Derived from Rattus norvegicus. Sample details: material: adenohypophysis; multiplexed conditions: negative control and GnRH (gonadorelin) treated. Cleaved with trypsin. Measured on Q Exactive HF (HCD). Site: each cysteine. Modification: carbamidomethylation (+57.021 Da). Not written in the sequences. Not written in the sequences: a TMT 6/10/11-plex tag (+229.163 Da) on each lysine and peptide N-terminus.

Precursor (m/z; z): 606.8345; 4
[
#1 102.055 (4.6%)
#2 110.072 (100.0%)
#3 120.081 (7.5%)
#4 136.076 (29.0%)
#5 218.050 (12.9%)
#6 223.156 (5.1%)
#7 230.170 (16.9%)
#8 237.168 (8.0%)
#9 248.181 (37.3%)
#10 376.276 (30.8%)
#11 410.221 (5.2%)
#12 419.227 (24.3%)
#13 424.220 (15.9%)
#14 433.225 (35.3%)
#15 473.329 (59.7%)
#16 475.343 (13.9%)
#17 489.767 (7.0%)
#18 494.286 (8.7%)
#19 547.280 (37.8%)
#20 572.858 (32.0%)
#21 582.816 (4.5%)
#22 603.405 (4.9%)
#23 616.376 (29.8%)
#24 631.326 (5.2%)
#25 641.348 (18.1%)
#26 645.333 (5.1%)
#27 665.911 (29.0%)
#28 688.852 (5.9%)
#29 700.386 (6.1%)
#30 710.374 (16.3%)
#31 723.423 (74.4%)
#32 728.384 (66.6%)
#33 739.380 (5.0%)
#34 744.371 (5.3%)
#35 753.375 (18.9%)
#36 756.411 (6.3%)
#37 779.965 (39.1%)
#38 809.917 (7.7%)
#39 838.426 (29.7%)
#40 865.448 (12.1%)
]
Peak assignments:
| m/z | ion |
|---|---|
| 376.28 | y_1 +K |
| 473.33 | y_2 +P |
| 237.17 | y_2^2+ |
| 645.33 | b_7^2+ |
| 688.85 | b_8^2+ +S |
| 753.38 | b_9^2+ +E |
| 809.92 | b_10^2+ +L |
| 838.43 | b_11^2+ +G |
| 744.37 | b_9-H2O^2+ |
| 102.06 | immonium E |
| 136.08 | immonium Y |
| 230.17 | tag ion |
What it could be: {"KDAEEEESELGYIPK": "99%"}
Mods: only the fixed ones; Chemical formula: C99[13C]12H177N20[15N]3O36; Calculated mass: 2423.3040 Da; Precursor error: +2.0 ppm; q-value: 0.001; Neutral mass: 2423.309 Da; Order not shown by the fragments: K1-E7, Y12-I13